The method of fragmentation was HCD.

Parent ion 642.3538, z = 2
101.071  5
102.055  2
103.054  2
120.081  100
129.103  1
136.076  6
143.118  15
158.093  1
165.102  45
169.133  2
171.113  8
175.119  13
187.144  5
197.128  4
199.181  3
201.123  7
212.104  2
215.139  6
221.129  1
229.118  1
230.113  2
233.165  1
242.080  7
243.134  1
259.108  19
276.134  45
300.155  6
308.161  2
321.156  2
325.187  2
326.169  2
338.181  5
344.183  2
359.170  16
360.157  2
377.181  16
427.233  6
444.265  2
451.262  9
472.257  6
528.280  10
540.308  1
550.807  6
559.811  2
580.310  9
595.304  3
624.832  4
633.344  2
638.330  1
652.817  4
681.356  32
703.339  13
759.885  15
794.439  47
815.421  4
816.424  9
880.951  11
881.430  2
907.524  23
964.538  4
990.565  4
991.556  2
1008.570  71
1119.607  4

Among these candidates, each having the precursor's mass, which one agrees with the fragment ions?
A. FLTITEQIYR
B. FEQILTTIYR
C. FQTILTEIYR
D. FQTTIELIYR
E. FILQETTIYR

C
b and y ions with a match: 3 for A, 3 for B, 10 for C, 7 for D and 3 for E.

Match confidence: confident
Labelled peaks:
101.071	imm(Q)
102.055	imm(E)
120.081	imm(F)
136.076	imm(Y)
158.093	y1-17
175.119	y1
187.144	int. TI-28
197.128	int. TI-18
212.104	int. QT-18
215.139	int. TI
230.113	int. QT
243.134	int. EI
259.108	b2-17
276.134	b2
321.156	y2-17
326.169	int. LTE-18
338.181	y2
344.183	int. LTE
359.170	b3-18
360.157	b3-17
377.181	b3
451.262	y3
472.257	b4-18
559.811	y9-18^2
580.310	y4
633.344	p-18^2
681.356	y5
794.439	y6
815.421	b7-18
907.524	y7
990.565	y8-18
1008.570	y8
1119.607	y9-17